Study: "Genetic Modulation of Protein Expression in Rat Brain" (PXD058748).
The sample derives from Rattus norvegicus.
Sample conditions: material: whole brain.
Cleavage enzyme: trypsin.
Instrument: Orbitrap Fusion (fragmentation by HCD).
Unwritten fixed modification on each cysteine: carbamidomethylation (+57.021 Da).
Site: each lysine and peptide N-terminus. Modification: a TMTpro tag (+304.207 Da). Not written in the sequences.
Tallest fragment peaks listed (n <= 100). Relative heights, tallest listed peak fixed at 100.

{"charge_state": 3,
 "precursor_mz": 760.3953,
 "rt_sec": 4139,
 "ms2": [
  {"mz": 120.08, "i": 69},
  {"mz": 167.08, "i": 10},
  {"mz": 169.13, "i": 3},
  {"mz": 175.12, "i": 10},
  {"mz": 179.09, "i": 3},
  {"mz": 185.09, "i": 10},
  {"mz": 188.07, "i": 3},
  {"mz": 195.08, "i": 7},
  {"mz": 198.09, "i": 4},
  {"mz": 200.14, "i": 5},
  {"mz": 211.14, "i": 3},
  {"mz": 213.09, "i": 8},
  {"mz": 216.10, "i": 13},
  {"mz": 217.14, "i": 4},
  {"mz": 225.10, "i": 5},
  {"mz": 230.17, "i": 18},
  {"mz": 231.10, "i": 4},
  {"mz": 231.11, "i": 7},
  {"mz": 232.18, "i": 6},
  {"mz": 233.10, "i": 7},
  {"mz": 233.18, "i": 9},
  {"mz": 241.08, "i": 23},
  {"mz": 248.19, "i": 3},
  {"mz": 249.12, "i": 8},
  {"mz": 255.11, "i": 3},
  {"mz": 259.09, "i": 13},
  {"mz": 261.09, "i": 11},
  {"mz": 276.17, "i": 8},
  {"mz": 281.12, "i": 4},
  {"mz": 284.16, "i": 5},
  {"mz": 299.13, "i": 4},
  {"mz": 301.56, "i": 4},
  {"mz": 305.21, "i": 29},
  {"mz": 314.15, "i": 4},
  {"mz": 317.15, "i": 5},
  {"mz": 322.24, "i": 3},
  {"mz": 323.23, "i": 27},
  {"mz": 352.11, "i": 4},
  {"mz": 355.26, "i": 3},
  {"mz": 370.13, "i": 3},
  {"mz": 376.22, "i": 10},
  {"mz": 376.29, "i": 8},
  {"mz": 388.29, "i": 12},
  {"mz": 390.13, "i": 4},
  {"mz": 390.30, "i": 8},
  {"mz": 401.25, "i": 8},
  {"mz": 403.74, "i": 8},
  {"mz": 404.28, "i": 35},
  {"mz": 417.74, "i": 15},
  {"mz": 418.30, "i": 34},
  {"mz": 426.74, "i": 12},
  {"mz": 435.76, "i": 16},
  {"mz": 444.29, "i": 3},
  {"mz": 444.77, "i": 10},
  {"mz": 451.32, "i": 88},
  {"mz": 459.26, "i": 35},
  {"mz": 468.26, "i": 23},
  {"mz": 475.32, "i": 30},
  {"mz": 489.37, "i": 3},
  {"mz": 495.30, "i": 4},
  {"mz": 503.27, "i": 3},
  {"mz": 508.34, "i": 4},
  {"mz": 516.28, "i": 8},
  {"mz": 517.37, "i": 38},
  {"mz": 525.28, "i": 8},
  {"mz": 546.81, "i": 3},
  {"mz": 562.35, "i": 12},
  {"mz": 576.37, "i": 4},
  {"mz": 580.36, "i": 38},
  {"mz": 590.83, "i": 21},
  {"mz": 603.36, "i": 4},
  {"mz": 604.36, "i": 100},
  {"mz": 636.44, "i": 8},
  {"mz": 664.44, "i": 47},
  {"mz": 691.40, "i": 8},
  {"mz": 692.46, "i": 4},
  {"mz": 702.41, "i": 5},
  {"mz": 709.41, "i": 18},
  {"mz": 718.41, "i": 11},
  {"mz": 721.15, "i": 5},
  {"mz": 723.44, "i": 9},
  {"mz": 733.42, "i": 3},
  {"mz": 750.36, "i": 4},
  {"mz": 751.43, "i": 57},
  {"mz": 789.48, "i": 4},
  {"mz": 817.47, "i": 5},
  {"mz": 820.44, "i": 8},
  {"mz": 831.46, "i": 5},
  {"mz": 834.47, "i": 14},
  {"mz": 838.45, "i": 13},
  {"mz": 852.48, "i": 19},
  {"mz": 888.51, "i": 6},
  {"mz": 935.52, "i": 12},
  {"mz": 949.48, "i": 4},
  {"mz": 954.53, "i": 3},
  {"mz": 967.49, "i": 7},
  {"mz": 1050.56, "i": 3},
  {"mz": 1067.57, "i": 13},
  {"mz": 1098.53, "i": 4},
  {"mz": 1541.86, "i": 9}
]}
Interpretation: VAEFTTNLMEEEEK with an M+1 precursor
Match confidence: 65%
Competing matches: VAEFTTDLMEEEEK (25%)
Neutral mass: 2278.164 Da (M+1 peak)
Fragment ions under the best match:
m/z 120.08: imm F
m/z 198.09: int(TN-H2O)
m/z 216.10: int(TN)
m/z 231.10: int(EE-CO)
m/z 231.11: int(FT-H2O)
m/z 233.10: int(ME-CO)
m/z 241.08: int(EE-H2O)
m/z 249.12: int(FT)
m/z 259.09: int(EE)
m/z 261.09: int(ME)
m/z 299.13: int(TTN-H2O)
m/z 305.21: intact tag
m/z 317.15: int(TTN)
m/z 376.29: a1
m/z 390.13: int(MEE)
m/z 404.28: b1
m/z 451.32: y1
m/z 475.32: b2
m/z 562.35: y2-H2O
m/z 576.37: a3
m/z 580.36: y2
m/z 604.36: b3
m/z 691.40: y3-H2O
m/z 709.41: y3
m/z 723.44: a4
m/z 733.42: b4-H2O
m/z 751.43: b4
m/z 820.44: y4-H2O
m/z 834.47: b5-H2O
m/z 838.45: y4
m/z 852.48: b5
m/z 935.52: b6-H2O
m/z 949.48: y5-H2O
m/z 967.49: y5
m/z 1067.57: b7
m/z 1098.53: y6